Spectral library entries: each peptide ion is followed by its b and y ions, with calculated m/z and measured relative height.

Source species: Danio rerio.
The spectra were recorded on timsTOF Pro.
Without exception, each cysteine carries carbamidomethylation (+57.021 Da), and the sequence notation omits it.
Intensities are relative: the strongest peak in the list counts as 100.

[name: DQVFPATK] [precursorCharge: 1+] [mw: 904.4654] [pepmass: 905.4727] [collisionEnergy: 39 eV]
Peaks
    244.093 9 "b2"
    343.161 43 "b3"
    416.250 100 "y4"
    490.230 30 "b4"
    563.319 34 "y5"
    587.282 35 "b5"
    658.320 36 "b6"
    662.387 25 "y6"
    759.367 7 "b7"
    790.446 7 "y7"

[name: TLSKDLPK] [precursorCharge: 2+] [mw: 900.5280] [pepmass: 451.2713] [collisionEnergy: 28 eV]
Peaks
    244.166 28 "y2"
    357.250 50 "y3"
    472.277 23 "y4"
    545.293 27 "b5"
    600.372 20 "y5"
    658.377 9 "b6"
    687.404 100 "y6"
    755.430 9 "b7"
    800.488 19 "y7"

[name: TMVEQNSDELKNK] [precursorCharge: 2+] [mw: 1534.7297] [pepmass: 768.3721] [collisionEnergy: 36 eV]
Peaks
    233.095 100 "b2"
    261.156 85 "y2"
    332.164 69 "b3"
    389.251 99 "y3"
    461.206 19 "b4"
    502.335 16 "y4"
    589.265 13 "b5"
    631.377 40 "y5"
    703.308 17 "b6"
    746.404 16 "y6"
    790.340 8 "b7"
    833.436 13 "y7"
    905.367 6 "b8"
    947.479 7 "y8"
    1034.410 16 "b9"
    1075.538 28 "y9"
    1204.580 27 "y10"
    1303.649 8 "y11"

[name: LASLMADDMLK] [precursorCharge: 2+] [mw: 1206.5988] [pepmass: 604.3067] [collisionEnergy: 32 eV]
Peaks
    185.128 59 "b2"
    260.197 55 "y2"
    272.160 39 "b3"
    385.245 28 "b4"
    391.237 38 "y3"
    506.264 23 "y4"
    587.322 34 "b6"
    621.291 16 "y5"
    692.328 100 "y6"
    702.349 30 "b7"
    823.369 62 "y7"
    936.453 28 "y8"
    1023.485 18 "y9"
    1094.522 19 "y10"